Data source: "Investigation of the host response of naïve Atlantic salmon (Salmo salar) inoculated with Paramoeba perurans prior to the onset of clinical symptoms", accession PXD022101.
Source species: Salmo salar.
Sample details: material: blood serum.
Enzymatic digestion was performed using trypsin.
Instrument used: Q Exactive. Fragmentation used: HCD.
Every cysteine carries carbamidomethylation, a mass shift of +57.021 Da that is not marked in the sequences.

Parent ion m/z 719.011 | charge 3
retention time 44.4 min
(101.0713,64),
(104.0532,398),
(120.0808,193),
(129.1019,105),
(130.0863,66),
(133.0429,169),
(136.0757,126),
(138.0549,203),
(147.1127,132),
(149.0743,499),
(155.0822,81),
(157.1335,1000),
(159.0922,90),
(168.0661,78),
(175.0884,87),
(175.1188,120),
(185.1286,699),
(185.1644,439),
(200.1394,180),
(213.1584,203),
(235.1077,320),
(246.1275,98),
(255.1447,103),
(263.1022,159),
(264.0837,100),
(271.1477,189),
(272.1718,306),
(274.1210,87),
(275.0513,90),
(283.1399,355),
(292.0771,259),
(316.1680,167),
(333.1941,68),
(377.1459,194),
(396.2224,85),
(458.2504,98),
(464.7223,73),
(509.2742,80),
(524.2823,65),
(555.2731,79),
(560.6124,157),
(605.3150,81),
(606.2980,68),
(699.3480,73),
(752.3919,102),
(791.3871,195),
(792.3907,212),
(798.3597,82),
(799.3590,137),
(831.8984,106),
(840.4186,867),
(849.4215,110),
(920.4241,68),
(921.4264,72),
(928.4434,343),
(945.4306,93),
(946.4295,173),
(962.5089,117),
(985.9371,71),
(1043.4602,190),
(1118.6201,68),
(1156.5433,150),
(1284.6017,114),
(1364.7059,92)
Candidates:
  AIMCPGQLQLDHGEFWPR (prob. 99%)
Modified residues: only the fixed ones | Chemical formula: C96H143N27O26S2 | Calculated mass: 2154.0139 Da | Order taken from the database: A1-I2, P5-Q7, G13-E14
Ions assigned: y1 at 175.1188, y2 at 272.1718, y3 at 458.2504, y4 at 605.3150, y6 at 791.3871, y7 at 928.4434, y7^2+ at 464.7223, y8 at 1043.4602, y9 at 1156.5433, y10 at 1284.6017, y11^2+ at 699.3480, y14^2+ at 840.4186, y15^2+ at 920.4241, y16^2+ at 985.9371, b2 at 185.1286, b3 at 316.1680, y2-NH3 at 255.1447, y14-NH3^2+ at 831.8984, a2 at 157.1335, int PG at 155.0822, int MC-CO at 264.0837, int PGQ at 283.1399, int MC at 292.0771, int PGQL at 396.2224, int PGQLQ at 524.2823, Q immonium at 101.0713, M immonium at 104.0532, F immonium at 120.0808, C(cam) immonium at 133.0429, W immonium at 159.0922